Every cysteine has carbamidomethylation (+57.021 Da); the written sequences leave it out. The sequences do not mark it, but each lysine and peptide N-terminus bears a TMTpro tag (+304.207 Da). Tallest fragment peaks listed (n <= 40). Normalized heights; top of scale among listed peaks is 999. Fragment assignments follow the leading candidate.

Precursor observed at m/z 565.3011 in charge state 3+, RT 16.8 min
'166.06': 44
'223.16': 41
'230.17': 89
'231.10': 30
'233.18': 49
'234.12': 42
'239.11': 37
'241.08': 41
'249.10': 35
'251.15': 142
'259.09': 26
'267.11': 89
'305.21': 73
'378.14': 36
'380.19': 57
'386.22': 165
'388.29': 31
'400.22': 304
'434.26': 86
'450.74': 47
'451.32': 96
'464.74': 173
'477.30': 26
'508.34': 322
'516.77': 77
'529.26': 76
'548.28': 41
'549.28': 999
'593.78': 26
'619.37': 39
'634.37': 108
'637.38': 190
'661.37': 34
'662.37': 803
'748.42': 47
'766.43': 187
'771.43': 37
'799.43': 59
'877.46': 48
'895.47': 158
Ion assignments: 451.32: y1 +K | 508.34: y2 +G | 637.38: y3 +E | 766.43: y4 +E | 895.47: y5 +E | 516.77: y6^2+ +H | 434.26: b1 +E | 549.28: b2 +D | 662.37: b3 +L | 799.43: b4 +H | 400.22: b4^2+ | 464.74: b5^2+ +E | 529.26: b6^2+ +E | 593.78: b7^2+ +E | 619.37: y3-H2O | 748.42: y4-H2O | 877.46: y5-H2O | 634.37: a3 | 771.43: a4 | 223.16: int LH-CO | 231.10: int EE-CO | 239.11: int HE-CO | 241.08: int EE-H2O | 249.10: int HE-H2O | 251.15: int LH | 259.09: int EE | 267.11: int HE | 380.19: int LHE | 305.21: tag ion
Peptide call: EDLHEEEGK
Probability: 99%
Mods: only the fixed ones; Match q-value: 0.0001; Observed mass: 1692.881 Da; Order not shown by the fragments: none

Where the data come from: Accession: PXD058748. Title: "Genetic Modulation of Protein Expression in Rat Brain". Taxonomy: Rattus norvegicus. Conditions of this sample: material: whole brain. The peptides come from proteins digested with trypsin. Spectra from Orbitrap Fusion, fragmentation method HCD.